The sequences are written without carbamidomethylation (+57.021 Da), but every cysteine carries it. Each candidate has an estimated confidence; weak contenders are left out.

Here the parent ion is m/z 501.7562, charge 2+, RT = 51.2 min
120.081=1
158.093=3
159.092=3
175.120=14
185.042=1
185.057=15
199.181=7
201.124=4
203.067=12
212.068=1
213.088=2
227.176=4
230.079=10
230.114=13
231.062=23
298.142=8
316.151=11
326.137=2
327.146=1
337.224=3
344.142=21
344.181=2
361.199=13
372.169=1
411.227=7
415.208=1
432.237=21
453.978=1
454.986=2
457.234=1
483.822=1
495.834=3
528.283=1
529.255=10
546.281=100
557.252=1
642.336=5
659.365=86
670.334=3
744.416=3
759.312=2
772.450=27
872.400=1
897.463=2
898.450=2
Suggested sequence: DN[+0.9840]LLNAWR (99%)
Formula: C44H67N13O14
Precursor mass error: +4.8 ppm
Intensity explained: 80%
Precursor neutral mass: 1001.498 Da
Order taken from the database: D1-N2
Peaks accounted for: 175.120 -> y1 | 361.199 -> y2 | 432.237 -> y3 | 546.281 -> y4 | 659.365 -> y5 | 772.450 -> y6 | 231.062 -> b2 | 344.142 -> b3 | 457.234 -> b4 | 158.093 -> y1-NH3 | 415.208 -> y3-NH3 | 529.255 -> y4-NH3 | 642.336 -> y5-NH3 | 326.137 -> b3-H2O | 203.067 -> a2 | 316.151 -> a3 | 199.181 -> internal-LL-CO | 227.176 -> internal-LL | 372.169 -> internal-NAW | 159.092 -> imm W

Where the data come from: Material from Homo sapiens was analysed. The proteins had been digested by trypsin. The data were collected using HCD fragmentation.